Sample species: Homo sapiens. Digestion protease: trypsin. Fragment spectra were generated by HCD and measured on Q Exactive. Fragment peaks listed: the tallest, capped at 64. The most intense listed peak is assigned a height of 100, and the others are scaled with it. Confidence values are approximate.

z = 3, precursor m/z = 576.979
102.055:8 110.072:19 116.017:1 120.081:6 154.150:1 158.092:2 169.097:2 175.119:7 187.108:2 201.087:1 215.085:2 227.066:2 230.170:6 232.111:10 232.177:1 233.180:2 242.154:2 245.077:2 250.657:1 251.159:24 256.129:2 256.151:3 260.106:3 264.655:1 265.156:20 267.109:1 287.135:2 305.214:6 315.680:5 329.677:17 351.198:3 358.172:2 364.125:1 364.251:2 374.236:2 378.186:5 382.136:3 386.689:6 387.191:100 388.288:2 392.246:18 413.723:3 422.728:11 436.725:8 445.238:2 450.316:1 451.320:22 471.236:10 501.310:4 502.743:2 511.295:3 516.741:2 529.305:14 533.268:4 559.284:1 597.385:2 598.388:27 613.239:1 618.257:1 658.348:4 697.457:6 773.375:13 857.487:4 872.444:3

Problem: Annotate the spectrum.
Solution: {"y1": 451.320, "y2": 598.388, "y3": 697.457, "y4": 857.487, "b1": 392.246, "b2": 529.305, "b2(2+)": 265.156, "b3": 658.348, "b3(2+)": 329.677, "b4": 773.375, "b4(2+)": 387.191, "b5": 872.444, "b5(2+)": 436.725, "b6(2+)": 516.741, "b2-H2O": 511.295, "b2-H2O(2+)": 256.151, "b4-H2O(2+)": 378.186, "a1": 364.251, "a2": 501.310, "internal ED-H2O": 227.066, "internal VC(cam)-CO": 232.111, "internal ED": 245.077, "internal VC(cam)": 260.106, "internal HE": 267.109, "internal HED-H2O": 364.125, "internal HED": 382.136, "immonium E": 102.055, "immonium H": 110.072, "immonium F": 120.081, "intact tag": 305.214}

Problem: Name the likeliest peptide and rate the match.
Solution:
1. (tmtpro)-SHEDVC(cam)VFK(tmtpro), 99%

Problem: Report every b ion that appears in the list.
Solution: b1, b2, b3, b4, b5 and b6.

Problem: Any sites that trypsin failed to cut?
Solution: None were missed.

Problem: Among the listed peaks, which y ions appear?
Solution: y1, y2, y3 and y4.

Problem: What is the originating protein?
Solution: Histone-arginine methyltransferase CARM1 (CARM1, Q86X55), residues 73 to 81.